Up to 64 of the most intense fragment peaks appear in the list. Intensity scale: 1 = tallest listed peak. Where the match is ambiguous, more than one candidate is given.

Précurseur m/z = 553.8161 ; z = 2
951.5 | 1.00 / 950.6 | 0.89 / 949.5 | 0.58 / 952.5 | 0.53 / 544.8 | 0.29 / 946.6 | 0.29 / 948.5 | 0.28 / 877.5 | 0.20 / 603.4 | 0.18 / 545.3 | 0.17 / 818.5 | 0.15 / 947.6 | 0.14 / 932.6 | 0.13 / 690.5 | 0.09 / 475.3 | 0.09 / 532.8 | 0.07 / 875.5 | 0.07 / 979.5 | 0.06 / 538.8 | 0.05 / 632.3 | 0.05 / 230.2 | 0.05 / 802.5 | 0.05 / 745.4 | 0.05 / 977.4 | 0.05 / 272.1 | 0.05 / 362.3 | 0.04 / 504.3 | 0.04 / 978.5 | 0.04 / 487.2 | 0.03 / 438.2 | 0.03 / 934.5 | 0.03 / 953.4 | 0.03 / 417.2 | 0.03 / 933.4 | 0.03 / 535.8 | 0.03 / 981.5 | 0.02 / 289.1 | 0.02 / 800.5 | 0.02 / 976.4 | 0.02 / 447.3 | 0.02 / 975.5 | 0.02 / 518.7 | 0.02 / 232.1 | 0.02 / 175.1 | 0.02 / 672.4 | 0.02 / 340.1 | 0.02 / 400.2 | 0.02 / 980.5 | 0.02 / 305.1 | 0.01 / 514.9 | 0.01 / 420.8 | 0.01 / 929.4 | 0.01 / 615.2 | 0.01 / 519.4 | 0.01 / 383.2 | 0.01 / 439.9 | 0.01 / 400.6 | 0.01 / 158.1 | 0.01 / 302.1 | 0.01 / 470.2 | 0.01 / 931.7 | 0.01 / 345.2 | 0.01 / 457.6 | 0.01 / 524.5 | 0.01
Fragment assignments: y3 289.1, y4 417.2, y5 504.3, y6 632.3, y7 745.4, b1 362.3, b2 475.3, b3 603.4, b4 690.5, b5 818.5, b6 875.5, b7 932.6, y3-NH3 272.1, y5-NH3 487.2, b5-H2O 800.5, precursor-H2O++ 544.8, b7 isotope 933.4
Peptide matches:
- (tmtpro)-GLQSQGGR [0.99]
Chemical formula: C39[13C]7H80N14[15N]2O15
Theoretical neutral mass: 1105.6165 Da
Error: +1.1 ppm
Share of listed intensity explained: 22%
Backbone bonds with an ion: 7 of 7
Protein: Putative tellurium resistance protein (KY5_7943c, A0A291QML5)
Protein's organism: Streptomyces formicae
Observed mass: 1105.618 Da
Order not shown by the fragments: none

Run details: Biological source: Streptomyces formicae. Recorded for this sample: material: whole-cell biomass; medium: SFM agar; time: 5 days growth. The peptides come from proteins digested with trypsin. The peptide ions were fragmented by CID; the mass spectrometer was Orbitrap Eclipse. Fragment masses are of low resolution, good to about 0.5 m/z.